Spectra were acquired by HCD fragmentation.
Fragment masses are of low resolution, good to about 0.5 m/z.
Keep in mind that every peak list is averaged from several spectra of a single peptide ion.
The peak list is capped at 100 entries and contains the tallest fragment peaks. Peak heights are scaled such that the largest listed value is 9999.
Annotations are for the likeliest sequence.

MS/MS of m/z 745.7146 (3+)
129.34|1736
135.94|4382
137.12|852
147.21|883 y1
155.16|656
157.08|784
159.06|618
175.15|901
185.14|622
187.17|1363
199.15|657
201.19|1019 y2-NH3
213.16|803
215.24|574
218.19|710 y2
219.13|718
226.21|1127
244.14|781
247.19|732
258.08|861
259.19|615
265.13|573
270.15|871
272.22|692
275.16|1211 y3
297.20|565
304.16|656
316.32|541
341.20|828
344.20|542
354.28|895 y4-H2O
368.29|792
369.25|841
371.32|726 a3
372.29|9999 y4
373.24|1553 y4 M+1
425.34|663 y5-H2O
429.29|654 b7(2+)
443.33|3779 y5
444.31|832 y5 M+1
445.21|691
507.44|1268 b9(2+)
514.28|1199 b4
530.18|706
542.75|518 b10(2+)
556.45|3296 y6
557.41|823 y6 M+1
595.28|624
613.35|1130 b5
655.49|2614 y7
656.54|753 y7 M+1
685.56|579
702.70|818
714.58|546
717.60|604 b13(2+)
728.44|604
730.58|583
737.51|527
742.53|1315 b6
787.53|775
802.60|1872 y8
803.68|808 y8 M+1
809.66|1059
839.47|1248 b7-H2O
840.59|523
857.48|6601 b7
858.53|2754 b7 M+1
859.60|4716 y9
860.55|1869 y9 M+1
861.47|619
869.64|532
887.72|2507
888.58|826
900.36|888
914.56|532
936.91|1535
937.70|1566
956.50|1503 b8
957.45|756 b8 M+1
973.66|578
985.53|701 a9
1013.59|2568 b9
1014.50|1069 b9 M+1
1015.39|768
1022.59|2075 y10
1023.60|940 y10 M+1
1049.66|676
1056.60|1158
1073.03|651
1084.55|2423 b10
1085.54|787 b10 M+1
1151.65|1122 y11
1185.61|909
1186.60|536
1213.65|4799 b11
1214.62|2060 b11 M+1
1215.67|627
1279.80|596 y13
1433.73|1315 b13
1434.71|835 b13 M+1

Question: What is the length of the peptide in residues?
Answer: The peptide has 21 residues.

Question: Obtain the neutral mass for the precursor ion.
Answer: A neutral mass of 2234.122 Da follows from (m/z − 1.00728) × 3.

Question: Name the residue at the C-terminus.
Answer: That is lysine (K).

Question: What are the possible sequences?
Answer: ERLDVEDVGAEYGFVLAPGAK (prob. 99%)